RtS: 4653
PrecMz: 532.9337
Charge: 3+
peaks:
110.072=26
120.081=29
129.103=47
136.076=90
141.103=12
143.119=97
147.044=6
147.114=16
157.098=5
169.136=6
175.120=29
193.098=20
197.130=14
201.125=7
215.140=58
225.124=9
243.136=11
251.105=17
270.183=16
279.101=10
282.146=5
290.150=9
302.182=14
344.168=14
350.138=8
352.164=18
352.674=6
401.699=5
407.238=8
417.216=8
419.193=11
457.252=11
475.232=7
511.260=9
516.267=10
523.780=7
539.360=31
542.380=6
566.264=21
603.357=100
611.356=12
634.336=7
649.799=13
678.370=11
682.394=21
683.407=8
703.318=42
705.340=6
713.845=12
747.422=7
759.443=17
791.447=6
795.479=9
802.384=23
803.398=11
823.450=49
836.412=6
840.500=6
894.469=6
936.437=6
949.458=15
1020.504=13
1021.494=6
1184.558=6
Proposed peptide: [Carbamidomethyl]-LKDYAFVHFEDR
Confidence: favoured, 75%
Could also be: LK[Carbamidomethyl]DYAFVHFEDR, outside chance, 10%
Peak labels (top candidate): 110.07: H immonium | 120.08: F immonium | 136.08: Y immonium | 141.10: b(2)-H2O 2+ | 143.12: a(1) | 175.12: y(1) | 251.11: int DY-CO | 279.10: int DY | 290.15: y(2) | 350.14: int DYA | 352.16: y(5) 2+ | 401.70: y(6) 2+ | 419.19: y(3) | 475.23: y(7) 2+ | 516.27: b(8) 2+ | 566.26: y(4) | 649.80: y(10) 2+ | 703.32: y(5) | 705.34: y(11)-NH3 2+ | 713.85: y(11) 2+ | 802.38: y(6) | 894.47: b(7) | 949.46: y(7) | 1020.50: y(8)

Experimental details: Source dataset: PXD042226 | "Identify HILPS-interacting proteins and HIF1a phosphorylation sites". This one is from Homo sapiens. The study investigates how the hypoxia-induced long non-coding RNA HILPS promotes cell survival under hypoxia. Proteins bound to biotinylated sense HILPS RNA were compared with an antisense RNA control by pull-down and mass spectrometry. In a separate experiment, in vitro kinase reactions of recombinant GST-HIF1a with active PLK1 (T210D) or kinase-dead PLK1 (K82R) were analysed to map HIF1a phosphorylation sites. The peptides result from digestion with trypsin. Instrument = Q Exactive; fragmentation = HCD.